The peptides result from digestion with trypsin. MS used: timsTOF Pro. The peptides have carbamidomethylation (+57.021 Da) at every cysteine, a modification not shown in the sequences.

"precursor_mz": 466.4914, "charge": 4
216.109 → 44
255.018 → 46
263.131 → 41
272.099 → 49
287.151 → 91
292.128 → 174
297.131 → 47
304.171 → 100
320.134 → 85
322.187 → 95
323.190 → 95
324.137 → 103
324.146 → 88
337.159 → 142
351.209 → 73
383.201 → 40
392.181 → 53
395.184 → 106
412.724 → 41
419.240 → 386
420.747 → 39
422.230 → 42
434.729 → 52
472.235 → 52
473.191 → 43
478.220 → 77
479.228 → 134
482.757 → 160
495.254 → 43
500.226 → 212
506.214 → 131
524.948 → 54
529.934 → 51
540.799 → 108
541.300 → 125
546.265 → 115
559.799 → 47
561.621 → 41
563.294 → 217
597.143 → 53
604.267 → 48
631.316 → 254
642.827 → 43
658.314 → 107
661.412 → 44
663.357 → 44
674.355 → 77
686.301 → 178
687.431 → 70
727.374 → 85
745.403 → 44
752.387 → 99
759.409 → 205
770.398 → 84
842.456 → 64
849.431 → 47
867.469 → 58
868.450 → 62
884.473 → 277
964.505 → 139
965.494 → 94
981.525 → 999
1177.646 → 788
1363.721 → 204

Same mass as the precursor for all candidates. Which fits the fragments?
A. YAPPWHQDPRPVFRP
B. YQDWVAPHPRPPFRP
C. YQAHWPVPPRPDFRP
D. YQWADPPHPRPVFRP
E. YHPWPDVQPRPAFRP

The answer is YQAHWPVPPRPDFRP, option C.

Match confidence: confident
What each peak is: {"b2": 292.13, "internal HW": 324.15, "internal QAH": 337.16, "b6 2+": 392.18, "internal AHW": 395.18, "y3": 419.24, "y8-NH3 2+": 482.76, "b4": 500.23, "y9 2+": 540.80, "y9 2+ isotope": 541.30, "internal PPRPD": 563.29, "y5": 631.32, "b5": 686.30, "y6-NH3": 770.40, "y7": 884.47, "y8-NH3": 964.51, "y8": 981.53, "y10": 1177.65, "y11": 1363.72}